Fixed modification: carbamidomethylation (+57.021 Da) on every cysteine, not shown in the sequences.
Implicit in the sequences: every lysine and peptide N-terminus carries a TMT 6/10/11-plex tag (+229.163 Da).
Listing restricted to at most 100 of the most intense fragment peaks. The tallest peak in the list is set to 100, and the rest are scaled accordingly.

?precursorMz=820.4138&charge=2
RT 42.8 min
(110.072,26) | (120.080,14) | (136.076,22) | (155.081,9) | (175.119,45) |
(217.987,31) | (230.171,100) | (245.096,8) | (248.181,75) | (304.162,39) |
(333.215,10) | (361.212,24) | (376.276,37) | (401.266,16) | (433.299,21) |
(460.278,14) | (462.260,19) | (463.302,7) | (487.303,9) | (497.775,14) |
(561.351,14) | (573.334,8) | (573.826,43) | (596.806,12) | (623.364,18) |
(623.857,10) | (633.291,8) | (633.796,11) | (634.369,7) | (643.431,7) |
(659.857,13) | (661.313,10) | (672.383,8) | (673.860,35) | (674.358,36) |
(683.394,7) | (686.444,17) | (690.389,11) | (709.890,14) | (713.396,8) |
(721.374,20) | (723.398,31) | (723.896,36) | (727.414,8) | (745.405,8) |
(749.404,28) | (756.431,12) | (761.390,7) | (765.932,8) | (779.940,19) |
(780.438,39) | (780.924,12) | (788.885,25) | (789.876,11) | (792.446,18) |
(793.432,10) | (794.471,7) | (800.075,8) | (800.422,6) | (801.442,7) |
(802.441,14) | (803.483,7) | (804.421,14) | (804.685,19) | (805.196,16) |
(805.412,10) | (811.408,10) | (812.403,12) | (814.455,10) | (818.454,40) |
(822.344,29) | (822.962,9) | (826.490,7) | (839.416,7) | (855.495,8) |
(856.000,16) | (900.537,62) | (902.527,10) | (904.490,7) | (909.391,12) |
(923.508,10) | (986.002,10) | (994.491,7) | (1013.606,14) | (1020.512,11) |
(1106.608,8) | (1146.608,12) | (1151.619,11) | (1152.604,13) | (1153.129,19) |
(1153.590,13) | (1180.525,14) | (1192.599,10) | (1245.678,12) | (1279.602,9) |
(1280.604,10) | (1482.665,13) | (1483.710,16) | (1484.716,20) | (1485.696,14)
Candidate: MVCSDSPFAGALR
Conf.: probable
Not ruled out: none in contention
Calculated monoisotopic mass: 1638.8061 Da; Bonds covered: 8 of 12; Species: Rattus norvegicus; Residues whose order the peaks leave open: S4-D5, A9-L12
Peak assignments: 230.171 whole tag; 175.119 y1; 818.454 y8; 361.212 b1; 1180.525 y11; 120.080 imm. F; 460.278 b2; 909.391 b6; 1020.512 y10; 811.408 precursor-H2O++; 333.215 a1; 1280.604 y12 isotope; 1279.602 y12; 487.303 y5; 634.369 y6

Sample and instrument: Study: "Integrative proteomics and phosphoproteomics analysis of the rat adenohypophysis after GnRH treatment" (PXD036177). Taxonomy: Rattus norvegicus. Digested with trypsin. Acquisition details: instrument Q Exactive HF, fragmentation HCD.